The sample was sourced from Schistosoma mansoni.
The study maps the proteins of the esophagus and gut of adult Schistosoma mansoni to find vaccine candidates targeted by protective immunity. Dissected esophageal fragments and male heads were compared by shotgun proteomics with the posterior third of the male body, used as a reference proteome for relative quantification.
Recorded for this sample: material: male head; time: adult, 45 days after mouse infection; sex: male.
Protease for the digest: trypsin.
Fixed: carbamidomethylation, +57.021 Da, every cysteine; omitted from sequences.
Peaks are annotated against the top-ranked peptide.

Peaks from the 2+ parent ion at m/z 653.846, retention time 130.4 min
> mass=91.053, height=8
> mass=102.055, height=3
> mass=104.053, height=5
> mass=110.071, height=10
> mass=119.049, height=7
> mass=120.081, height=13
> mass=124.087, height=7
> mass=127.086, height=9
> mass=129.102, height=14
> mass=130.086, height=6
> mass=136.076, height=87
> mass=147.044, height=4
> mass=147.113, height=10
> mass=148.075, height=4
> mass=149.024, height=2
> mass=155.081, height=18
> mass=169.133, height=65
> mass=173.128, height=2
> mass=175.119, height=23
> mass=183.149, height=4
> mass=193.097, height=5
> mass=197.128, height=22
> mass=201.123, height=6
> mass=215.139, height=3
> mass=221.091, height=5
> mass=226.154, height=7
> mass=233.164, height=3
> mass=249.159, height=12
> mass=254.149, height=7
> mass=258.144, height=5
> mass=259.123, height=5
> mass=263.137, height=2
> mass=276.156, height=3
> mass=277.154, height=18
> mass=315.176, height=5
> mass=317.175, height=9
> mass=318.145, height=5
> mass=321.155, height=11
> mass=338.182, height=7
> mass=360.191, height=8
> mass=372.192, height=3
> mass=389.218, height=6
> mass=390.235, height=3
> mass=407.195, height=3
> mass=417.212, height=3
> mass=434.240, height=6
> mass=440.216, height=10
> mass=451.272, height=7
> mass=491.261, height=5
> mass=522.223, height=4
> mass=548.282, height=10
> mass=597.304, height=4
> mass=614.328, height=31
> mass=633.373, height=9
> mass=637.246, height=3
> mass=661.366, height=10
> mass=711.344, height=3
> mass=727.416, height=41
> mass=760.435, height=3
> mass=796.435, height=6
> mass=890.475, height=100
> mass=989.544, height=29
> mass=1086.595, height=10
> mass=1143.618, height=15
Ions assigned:
- 127.09: internal GP-CO
- 136.08: imm(Y)
- 155.08: internal GP
- 169.13: internal PV-CO
- 175.12: y1
- 193.10: a2
- 197.13: internal PV
- 221.09: b2
- 249.16: internal YL-CO
- 254.15: internal GPV
- 263.14: internal VY
- 277.15: internal YL
- 318.15: b3
- 321.16: y2-NH3
- 338.18: y2
- 360.19: internal PVY
- 389.22: a4
- 390.24: internal LYL
- 417.21: b4
- 434.24: y3-NH3
- 440.22: internal YLY
- 597.30: y4-NH3
- 614.33: y4
- 727.42: y5
- 890.48: y6
- 989.54: y7
- 1086.60: y8
- 1143.62: y9
Candidate: YGPVYLYLYR
Conf.: almost certain
Modifications: none | Formula: C66H91N13O15 | Intensity explained: 73% | Backbone bonds with an ion: 8 of 9 | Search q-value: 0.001 | Taxon: Schistosoma mansoni | Measured neutral mass: 1305.677 Da | Residues the ladder does not order: Y7-L8